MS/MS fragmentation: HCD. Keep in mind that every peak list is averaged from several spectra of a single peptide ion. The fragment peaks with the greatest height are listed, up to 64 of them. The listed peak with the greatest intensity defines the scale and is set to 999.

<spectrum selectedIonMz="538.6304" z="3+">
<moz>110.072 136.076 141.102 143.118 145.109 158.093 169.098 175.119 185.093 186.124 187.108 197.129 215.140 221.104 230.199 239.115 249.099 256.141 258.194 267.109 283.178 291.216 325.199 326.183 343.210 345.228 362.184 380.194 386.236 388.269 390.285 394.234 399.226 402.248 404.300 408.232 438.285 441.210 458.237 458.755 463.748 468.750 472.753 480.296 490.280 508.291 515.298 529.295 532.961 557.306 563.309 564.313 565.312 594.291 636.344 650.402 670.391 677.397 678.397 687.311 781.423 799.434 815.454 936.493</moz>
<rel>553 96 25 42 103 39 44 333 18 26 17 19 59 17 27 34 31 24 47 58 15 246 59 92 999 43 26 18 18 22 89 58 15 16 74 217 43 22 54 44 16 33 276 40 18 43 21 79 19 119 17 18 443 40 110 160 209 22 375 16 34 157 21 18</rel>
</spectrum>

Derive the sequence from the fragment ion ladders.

The precursor, m/z 538.6304 with charge state 3+, has neutral mass 1612.869 Da.

y series (read from the C-terminus; start 19.018, water plus a proton):
y1 175.119: +156.101 = R
y3 343.210: +168.091 = maybe A + P; order not shown
y4 458.237: +115.027 = D
y5 557.306: +99.069 = V
y6 670.391: +113.085 = L/I
y7 799.434: +129.043 = E
y8 936.493: +137.059 = H
What is left from the last y ion to MH+: 677.38 = a stretch that the mass alone does not identify

b ladder from the N-terminus, baseline proton = 1.007:
b1 258.194: +257.187 = L/I with the terminal +144.10
b2 345.228: +87.034 = S
b3 508.291: +163.063 = Y
b4 565.312: +57.021 = G
b5 678.397: +113.085 = L/I
b6 815.454: +137.057 = H

Result: [+144.1021]-LSYGLHELVD{168.091}R, incomplete where a mass is shown. Leu and Ile weigh the same, so both are written L.

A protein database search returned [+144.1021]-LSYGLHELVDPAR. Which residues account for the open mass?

PA weighs 168.090, for the gap of 168.091.
Its calculated mass is 1612.869 Da, and the precursor gives 1612.869.

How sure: 99%
Ions assigned: 110.072 = imm. H, 136.076 = imm. Y, 141.102 = internal PA-CO, 145.109 = cleaved tag, 158.093 = y1-NH3, 169.098 = internal PA, 175.119 = y1, 230.199 = a1, 239.115 = internal HE-CO, 249.099 = internal HE-H2O, 258.194 = b1, 267.109 = internal HE, 325.199 = y3-H2O, 326.183 = y3-NH3, 343.210 = y3, 345.228 = b2, 362.184 = internal LHE-H2O, 380.194 = internal LHE, 399.226 = b6-H2O^2+, 408.232 = b6^2+, 441.210 = y4-NH3, 458.237 = y4, 463.748 = b7-H2O^2+, 468.750 = y8^2+, 472.753 = b7^2+, 480.296 = a3, 490.280 = b3-H2O, 508.291 = b3, 529.295 = b8^2+, 532.961 = p-NH3^3+, 557.306 = y5, 565.312 = b4, 636.344 = b10^2+, 650.402 = a5, 670.391 = y6, 678.397 = b5, 781.423 = y7-H2O, 799.434 = y7, 815.454 = b6, 936.493 = y8